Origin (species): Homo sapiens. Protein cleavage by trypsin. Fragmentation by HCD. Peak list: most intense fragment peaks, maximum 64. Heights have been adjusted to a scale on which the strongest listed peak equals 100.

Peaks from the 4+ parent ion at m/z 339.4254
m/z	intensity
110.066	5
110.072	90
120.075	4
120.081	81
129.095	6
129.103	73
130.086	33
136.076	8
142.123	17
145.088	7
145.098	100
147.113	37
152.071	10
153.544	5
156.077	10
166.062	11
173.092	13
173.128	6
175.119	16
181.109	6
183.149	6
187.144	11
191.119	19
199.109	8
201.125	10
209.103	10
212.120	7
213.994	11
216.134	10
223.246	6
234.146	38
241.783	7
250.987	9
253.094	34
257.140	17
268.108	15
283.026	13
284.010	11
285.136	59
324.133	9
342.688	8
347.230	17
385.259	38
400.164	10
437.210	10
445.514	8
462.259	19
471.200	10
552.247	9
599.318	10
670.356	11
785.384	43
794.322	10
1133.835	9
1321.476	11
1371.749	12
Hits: {"ITAFHN[Deamidated]AHDLSK": "very high, 99%"}
Elemental formula: C60H91N17O19
Theoretical neutral mass: 1353.6677 Da
Bonds covered: 7 of 11
Source protein: Cohesin subunit SA-2 (STAG2, Q8N3U4)
Protein positions: 694-705
Measured neutral mass: 1353.672 Da
Residues whose order the peaks leave open: I1-H5
Marked peaks: 110.07 -> immonium H, 120.08 -> immonium F, 129.10 -> y1-H2O, 785.38 -> y7, 234.15 -> y2, 147.11 -> y1, 130.09 -> y1-NH3, 462.26 -> y4, 347.23 -> y3, 187.14 -> a2, 670.36 -> y6, 599.32 -> y5, 471.20 -> AFHN[Deamidated] internal, 216.13 -> y2-H2O, 400.16 -> FHN[Deamidated] internal, 324.13 -> HN[Deamidated]A internal